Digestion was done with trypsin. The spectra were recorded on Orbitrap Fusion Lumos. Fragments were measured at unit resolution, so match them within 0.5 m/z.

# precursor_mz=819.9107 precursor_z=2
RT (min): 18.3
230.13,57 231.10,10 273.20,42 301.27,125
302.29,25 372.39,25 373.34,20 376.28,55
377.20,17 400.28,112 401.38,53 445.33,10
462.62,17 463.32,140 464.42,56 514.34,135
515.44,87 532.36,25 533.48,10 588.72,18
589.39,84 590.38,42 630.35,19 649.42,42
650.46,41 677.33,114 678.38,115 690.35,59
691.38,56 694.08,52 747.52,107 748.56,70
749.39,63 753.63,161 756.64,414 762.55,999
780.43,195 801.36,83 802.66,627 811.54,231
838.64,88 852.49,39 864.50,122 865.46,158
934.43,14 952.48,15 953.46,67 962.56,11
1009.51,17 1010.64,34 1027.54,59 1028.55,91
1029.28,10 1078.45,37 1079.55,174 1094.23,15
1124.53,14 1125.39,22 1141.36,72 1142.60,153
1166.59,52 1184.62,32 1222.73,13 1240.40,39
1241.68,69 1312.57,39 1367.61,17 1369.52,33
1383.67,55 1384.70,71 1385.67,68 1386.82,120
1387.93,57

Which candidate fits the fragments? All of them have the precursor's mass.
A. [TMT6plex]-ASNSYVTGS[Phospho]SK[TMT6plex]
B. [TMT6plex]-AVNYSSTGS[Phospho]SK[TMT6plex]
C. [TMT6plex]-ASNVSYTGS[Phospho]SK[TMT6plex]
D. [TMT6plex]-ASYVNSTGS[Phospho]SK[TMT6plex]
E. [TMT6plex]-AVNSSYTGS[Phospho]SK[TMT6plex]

The answer is B. b and y ions matched in the spectrum: 7 for A, 11 for B, 6 for C, 7 for D and 9 for E.

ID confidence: 0.95
Marked peaks: 376.28 = y1 | 463.32 = y2 | 630.35 = y3 | 1125.39 = y8 | 301.27 = b1 | 400.28 = b2 | 514.34 = b3 | 677.33 = b4 | 952.48 = b7 | 1009.51 = b8 | 445.33 = y2-H2O | 532.36 = y3-H3PO4 | 589.39 = y4-H3PO4 | 690.35 = y5-H3PO4 | 864.50 = y7-H3PO4 | 1027.54 = y8-H3PO4 | 747.52 = b5-NH3 | 1078.45 = b9-H3PO4 | 273.20 = a1 | 372.39 = a2 | 649.42 = a4 | 377.20 = y1 13C | 464.42 = y2 13C | 533.48 = y3-H3PO4 13C | 590.38 = y4-H3PO4 13C